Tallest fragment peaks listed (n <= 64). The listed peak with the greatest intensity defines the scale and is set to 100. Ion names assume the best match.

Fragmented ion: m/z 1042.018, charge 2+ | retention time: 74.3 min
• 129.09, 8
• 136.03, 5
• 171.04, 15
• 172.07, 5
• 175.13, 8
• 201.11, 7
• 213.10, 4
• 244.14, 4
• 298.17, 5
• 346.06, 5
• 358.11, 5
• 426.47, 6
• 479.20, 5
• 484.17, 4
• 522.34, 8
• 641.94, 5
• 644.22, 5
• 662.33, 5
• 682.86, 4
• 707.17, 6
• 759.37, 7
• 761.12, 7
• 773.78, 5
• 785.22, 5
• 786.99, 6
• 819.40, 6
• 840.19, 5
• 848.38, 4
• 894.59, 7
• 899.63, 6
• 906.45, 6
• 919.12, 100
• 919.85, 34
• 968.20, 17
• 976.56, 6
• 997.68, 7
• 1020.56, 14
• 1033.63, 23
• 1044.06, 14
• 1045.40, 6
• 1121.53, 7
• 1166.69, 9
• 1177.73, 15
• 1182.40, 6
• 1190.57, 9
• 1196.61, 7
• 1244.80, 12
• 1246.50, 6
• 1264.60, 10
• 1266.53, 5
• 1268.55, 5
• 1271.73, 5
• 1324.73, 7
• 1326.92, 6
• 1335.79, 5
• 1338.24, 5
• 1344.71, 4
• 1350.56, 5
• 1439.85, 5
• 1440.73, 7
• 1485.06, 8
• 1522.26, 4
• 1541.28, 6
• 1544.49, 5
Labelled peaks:
919.12: y16²⁺
1177.73: y11
1264.60: b11
522.34: y4
175.13: y1
1324.73: y12
759.37: b6
976.56: y17²⁺
819.40: y7
644.22: b5
1439.85: y13
1344.71: b12-NH3
Possible peptides:
- MDLQRDFTVASPAEFVTR: near certain
Monoisotopic mass: 2082.0204 Da; Intensity explained: 32%; Bond coverage: 8 of 17; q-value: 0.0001; Organism: Xenopus laevis; Precursor neutral mass: 2082.021 Da

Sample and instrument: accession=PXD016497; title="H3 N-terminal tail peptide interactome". The material is from Xenopus laevis. Conditions of this sample: material: egg extract; extract: biotinylated H3.3 N-terminal tail peptide pull-down, streptavidin beads. Protein digestion was performed with trypsin. The mass spectrometer used was Orbitrap Fusion, with HCD as the fragmentation method. MS2 resolution: low (0.5 m/z tolerance).